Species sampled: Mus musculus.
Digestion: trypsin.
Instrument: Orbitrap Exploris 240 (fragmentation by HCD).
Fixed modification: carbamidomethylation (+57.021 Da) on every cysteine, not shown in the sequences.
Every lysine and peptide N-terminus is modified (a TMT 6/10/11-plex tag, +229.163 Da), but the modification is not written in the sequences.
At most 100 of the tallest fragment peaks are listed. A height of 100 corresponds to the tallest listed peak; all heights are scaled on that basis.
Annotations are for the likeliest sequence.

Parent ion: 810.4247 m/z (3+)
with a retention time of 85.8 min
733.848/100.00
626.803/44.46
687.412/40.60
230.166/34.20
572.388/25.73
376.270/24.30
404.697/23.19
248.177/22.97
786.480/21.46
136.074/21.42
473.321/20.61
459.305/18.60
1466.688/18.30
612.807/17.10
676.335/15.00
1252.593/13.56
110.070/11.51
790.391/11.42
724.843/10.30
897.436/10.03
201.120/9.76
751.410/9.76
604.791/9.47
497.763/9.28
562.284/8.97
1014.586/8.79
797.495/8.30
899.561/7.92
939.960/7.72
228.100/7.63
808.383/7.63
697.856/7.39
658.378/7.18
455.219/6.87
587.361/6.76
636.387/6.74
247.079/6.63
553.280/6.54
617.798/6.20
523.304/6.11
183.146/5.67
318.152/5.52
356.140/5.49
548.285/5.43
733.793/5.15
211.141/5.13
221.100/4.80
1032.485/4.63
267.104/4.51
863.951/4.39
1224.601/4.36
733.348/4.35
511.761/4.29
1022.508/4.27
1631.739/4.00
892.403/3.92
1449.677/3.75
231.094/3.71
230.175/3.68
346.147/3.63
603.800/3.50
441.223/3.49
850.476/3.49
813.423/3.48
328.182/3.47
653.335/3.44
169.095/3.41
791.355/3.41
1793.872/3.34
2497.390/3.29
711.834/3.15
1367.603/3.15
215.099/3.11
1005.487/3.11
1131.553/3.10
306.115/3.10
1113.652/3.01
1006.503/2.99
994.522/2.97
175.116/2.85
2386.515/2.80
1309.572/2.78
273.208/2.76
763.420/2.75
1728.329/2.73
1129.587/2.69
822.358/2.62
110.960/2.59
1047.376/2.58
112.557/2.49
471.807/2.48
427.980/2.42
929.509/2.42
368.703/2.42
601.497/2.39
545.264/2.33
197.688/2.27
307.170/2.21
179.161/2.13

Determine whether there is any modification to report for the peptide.
Yes, it bears oxidation on M15.

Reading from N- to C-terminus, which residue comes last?
That is lysine (K).

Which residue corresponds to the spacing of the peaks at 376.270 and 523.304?
Measured gap 147.034 versus residue mass 147.035: a match to methionine (M) with oxidation.

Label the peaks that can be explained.
* 376.270 = y1 +K
* 523.304 = y2 +M(ox)
* 636.387 = y3 +L
* 751.410 = y4 +D
* 850.476 = y5 +V
* 808.383 = b4
* 404.697 = b4²⁺
* 455.219 = b5²⁺ +T
* 1022.508 = b6 +L
* 511.761 = b6²⁺
* 562.284 = b7²⁺ +T
* 1252.593 = b8 +E
* 626.803 = b8²⁺
* 676.335 = b9²⁺ +V
* 1466.688 = b10 +D
* 733.848 = b10²⁺
* 790.391 = b11²⁺ +L
* 1793.872 = b13 +VD
* 897.436 = b13²⁺
* 459.305 = y2-CH4SO
* 572.388 = y3-CH4SO
* 687.412 = y4-CH4SO
* 786.480 = y5-CH4SO
* 899.561 = y6-CH4SO
* 1014.586 = y7-CH4SO
* 1113.652 = y8-CH4SO
* 939.960 = y14-H2O²⁺
* 791.355 = b4-NH3
* 892.403 = b5-NH3
* 1005.487 = b6-NH3
* 553.280 = b7-H2O²⁺
* 617.798 = b8-H2O²⁺
* 1449.677 = b10-NH3
* 724.843 = b10-H2O²⁺
* 994.522 = a6
* 1224.601 = a8
* 328.182 = internal VDL
* 230.166 = tag ion

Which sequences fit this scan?
FRCDTLTEVDLVDLM(ox)K [confident]

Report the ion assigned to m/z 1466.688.
Identity of m/z 1466.688: b10 - the first 10 residues (FRCDTLTEVD), charge 1+.

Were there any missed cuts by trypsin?
The chain stayed uncut after R2, which makes 1.

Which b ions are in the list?
b4, b5, b6, b7, b8, b9, b10, b11 and b13.